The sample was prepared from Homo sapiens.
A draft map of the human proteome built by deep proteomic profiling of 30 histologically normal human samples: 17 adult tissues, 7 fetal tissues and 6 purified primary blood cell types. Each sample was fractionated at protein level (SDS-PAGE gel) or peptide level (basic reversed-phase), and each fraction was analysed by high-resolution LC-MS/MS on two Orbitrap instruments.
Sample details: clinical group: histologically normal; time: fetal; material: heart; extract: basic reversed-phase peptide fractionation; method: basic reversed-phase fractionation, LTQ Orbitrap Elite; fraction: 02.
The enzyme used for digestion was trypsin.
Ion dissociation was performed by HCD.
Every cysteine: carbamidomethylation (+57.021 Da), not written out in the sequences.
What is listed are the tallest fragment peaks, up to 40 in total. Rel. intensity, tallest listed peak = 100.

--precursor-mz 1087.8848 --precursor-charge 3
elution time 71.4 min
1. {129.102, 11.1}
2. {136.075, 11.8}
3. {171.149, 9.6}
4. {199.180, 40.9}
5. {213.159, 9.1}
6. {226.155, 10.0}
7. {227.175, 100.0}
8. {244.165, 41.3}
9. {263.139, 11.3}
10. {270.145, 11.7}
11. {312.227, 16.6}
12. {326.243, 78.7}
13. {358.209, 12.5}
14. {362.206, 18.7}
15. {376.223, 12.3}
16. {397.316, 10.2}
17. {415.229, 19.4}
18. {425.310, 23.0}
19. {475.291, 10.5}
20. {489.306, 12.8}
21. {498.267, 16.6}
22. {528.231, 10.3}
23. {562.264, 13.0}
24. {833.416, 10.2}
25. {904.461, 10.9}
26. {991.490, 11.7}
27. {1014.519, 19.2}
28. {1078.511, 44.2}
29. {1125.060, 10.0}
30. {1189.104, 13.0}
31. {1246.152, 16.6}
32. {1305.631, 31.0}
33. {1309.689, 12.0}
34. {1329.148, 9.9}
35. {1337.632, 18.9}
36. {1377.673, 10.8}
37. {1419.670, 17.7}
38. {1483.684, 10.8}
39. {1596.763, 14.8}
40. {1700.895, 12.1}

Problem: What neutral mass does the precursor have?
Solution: 3260.633 Da. Working: subtract the proton mass 1.00728 from the m/z, then multiply by 3.

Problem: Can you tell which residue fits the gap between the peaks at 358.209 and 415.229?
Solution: The gap equals 57.020 and corresponds to glycine (G), which has a residue mass of 57.021.

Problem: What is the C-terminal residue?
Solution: It is lysine (K).

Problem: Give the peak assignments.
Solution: 227.175 b2 | 326.243 b3 | 1078.511 y11 | 244.165 y2 | 199.180 a2 | 1305.631 y13 | 425.310 b4 | 415.229 y4 | 1014.519 y11-CH4SO | 1337.632 y24++ | 362.206 int(VVY) | 498.267 y5-CH4SO | 312.227 int(LVV) | 1596.763 y16 | 562.264 y5 | 358.209 y3 | 136.075 immonium Y | 991.490 y10 | 263.139 int(VY) | 129.102 y1-H2O | 904.461 y9 | 475.291 int(LVVY) | 397.316 a4 | 833.416 y8 | 226.155 y2-H2O | 213.159 int(LV)

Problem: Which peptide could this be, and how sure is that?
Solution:
- LLVVYPWTQRFFDSFGNLSSASAIM[+15.9949]GNPK	99%